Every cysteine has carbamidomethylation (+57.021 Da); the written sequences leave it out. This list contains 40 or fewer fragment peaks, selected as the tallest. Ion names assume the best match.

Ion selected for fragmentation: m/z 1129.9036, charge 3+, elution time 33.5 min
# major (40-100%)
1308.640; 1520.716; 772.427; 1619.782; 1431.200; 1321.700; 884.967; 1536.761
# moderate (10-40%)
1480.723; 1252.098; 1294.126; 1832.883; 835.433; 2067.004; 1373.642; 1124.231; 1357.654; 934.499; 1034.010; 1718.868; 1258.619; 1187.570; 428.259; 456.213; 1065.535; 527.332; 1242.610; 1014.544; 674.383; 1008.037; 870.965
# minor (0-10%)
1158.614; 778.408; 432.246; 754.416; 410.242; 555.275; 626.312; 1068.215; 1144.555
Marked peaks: 432.25 = y4 | 772.43 = y8 | 1014.54 = y10 +EI | 1258.62 = y12 +ED | 1373.64 = y13 +D | 1520.72 = y14 +F | 1619.78 = y15 +V | 1718.87 = y16 +V | 1832.88 = y17 +N | 2067.00 = y19 +PH | 1034.01 = y19++ | 1357.65 = y25++ | 1431.20 = y26++ +F | 1480.72 = y27++ +V | 674.38 = b6 | 1158.61 = b11 | 1321.70 = b12 +Y | 778.41 = b14++ +PH | 835.43 = b15++ +N | 884.97 = b16++ +V | 934.50 = b17++ +V | 1008.04 = b18++ +F | 1065.54 = b19++ +D | 1187.57 = b21++ +ED | 1252.10 = b22++ +E | 1308.64 = b23++ +I | 754.42 = y8-H2O | 410.24 = b4-H2O | 1124.23 = p-NH3+++ | 555.28 = PSGVDV internal
Plausible peptides:
- GEKIVFKNNAGYPHNVVFDEDEIPSGVDVAK | 0.99
Elemental formula: C152H231N39O49; Monoisotopic mass: 3386.6783 Da; Explained intensity: 86%; Backbone bonds with an ion: 15 of 30; Protein match: Plastocyanin major isoform, chloroplastic (DRT112, P42699); Observed mass: 3386.689 Da; Residues the ladder does not order: G1-I4, K7-G11, P13-H14, E20-D21, P24-V27, D28-K31

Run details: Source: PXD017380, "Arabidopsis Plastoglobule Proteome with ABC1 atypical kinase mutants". The sample material stems from Arabidopsis thaliana. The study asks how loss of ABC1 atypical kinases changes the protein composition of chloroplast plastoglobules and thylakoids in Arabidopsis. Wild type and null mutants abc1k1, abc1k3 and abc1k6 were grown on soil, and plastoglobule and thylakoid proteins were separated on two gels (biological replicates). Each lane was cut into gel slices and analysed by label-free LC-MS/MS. Sample details: strain: Col-0; time: 2.5 weeks growth; medium: soil, 16 hour photoperiod. The peptides result from digestion with trypsin. Analysis was carried out on Q Exactive.